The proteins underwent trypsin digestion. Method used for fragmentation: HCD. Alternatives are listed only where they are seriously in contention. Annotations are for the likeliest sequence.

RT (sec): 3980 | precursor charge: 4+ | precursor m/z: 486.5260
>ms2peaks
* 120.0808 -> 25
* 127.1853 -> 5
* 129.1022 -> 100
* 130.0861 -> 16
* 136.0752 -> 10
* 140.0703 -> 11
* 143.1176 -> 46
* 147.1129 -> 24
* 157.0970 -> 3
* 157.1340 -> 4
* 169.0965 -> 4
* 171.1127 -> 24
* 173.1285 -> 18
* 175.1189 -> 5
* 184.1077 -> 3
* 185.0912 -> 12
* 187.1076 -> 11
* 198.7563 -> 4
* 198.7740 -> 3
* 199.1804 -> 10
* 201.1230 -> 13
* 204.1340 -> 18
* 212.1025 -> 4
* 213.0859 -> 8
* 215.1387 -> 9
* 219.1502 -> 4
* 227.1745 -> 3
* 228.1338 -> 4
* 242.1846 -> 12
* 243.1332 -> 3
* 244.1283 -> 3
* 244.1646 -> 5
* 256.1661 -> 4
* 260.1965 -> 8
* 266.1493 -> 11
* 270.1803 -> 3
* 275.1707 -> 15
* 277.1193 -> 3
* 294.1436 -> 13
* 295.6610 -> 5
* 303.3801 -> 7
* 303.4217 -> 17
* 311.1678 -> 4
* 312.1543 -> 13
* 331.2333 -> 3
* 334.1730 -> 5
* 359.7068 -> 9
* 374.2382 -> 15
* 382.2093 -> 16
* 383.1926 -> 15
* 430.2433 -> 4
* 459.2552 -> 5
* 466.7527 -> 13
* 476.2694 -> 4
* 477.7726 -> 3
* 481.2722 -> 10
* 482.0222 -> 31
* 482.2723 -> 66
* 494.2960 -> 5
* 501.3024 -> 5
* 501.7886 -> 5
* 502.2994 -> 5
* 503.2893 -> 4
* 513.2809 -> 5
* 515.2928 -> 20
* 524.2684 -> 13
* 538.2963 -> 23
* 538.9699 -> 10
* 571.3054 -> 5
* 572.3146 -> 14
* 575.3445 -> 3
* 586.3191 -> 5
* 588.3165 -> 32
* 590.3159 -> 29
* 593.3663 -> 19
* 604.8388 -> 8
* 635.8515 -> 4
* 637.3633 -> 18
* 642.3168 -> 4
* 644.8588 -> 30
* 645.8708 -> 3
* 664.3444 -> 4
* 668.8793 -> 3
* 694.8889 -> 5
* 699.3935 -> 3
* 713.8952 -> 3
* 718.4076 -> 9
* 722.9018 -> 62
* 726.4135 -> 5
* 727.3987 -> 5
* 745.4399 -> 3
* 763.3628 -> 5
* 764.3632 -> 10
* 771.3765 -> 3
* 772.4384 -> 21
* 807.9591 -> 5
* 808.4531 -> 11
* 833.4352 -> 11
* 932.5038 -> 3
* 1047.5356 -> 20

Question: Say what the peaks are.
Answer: 129.1022 (y1-18); 482.2723 (y14(3+)); 722.9018 (y14(2+)); 143.1176 (VA-28 internal); 588.3165 (y11(2+)); 482.0222 (parent-18(4+)); 644.8588 (y12(2+)); 590.3159 (y6); 171.1127 (VA internal); 147.1129 (y1); 538.2963 (b6-18); 772.4384 (y15(2+)); 515.2928 (y15(3+)); 1047.5356 (y10); 637.3633 (b7-18); 173.1285 (TV-28 internal); 204.1340 (y2); 382.2093 (b4-18); 130.0861 (y1-17); 275.1707 (y3); 374.2382 (y4); 383.1926 (b4-17); 312.1543 (b3-17); 201.1230 (TV internal); 466.7527 (y9(2+)); 524.2684 (y10(2+)); 242.1846 (IK internal); 833.4352 (y8); 187.1076 (y2-17); 481.2722 (b5-18); 538.9699 (y16(3+)); 718.4076 (y7); 359.7068 (y7(2+)); 213.0859 (b2-17); 807.9591 (y16(2+)); 295.6610 (y6(2+)); 212.1025 (b2-18); 228.1338 (AVG internal); 256.1661 (VGV internal); 635.8515 (y12-18(2+)); 311.1678 (b3-18); 430.2433 (y12(3+)); 713.8952 (y14-18(2+)); 668.8793 (b13-17(2+)); 932.5038 (y9); 270.1803 (VAV internal); 244.1283 (KD internal); 157.0970 (VG internal)

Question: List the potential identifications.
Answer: QTVAVGVIKDVDKSEVAGK
How sure: 99%
Likely interfering peptide: KTVTAM(ox)DVVYALK [z=3] - 260.1965 (y2); 331.2333 (y3); 494.2960 (y4); 501.3024 (b5); 593.3663 (y5); 763.3628 (b7)